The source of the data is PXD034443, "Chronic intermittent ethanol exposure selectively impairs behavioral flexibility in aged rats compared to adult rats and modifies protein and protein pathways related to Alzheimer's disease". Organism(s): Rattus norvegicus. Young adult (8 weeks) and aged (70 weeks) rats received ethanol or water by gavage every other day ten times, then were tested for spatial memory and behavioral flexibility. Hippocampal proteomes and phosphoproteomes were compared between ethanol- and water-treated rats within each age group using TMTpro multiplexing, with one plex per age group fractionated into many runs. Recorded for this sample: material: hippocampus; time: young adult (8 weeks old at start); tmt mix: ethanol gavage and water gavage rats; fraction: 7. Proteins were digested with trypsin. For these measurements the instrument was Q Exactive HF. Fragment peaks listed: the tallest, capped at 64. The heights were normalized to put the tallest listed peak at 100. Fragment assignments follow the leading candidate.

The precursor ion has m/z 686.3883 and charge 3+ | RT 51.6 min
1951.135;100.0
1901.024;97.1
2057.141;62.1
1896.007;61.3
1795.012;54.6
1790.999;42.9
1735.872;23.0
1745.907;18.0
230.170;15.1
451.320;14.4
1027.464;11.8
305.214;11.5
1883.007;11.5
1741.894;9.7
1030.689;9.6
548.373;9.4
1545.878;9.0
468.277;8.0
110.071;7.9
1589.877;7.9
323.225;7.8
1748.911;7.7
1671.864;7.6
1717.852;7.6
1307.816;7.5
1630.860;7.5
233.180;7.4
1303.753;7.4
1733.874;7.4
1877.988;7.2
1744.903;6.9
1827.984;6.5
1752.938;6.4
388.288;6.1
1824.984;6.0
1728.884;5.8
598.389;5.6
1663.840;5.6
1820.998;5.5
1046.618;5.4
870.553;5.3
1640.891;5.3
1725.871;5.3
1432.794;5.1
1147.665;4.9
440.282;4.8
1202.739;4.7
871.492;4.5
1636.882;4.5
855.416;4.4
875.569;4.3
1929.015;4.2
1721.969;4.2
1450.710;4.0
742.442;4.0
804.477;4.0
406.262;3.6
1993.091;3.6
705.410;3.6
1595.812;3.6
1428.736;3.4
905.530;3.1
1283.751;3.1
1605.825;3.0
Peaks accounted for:
| m/z | ion |
|---|---|
| 2057.141 | prec+ |
| 451.320 | y1+ |
| 1027.464 | b7+ |
| 305.214 | tag ion |
| 1030.689 | y3+ |
| 468.277 | b1+ |
| 1589.877 | y9+ |
| 598.389 | y2+ |
| 440.282 | a1+ |
| 1202.739 | y5+ |
| 855.416 | b5+ |
Proposed peptides:
  [TMTpro]-YSGNEGDK[TMTpro]FK[TMTpro]	90%
PTMs: a TMTpro tag on the N-terminus, a TMTpro tag on K8 and a TMTpro tag on K10 | Molecular formula: C74[13C]21H148N16[15N]6O27 | Monoisotopic mass: 2056.1411 Da | Cleavages seen: 5 of 9 | Observed mass: 2056.143 Da | Order not fixed by the main ion series: S2-E5, G6-D7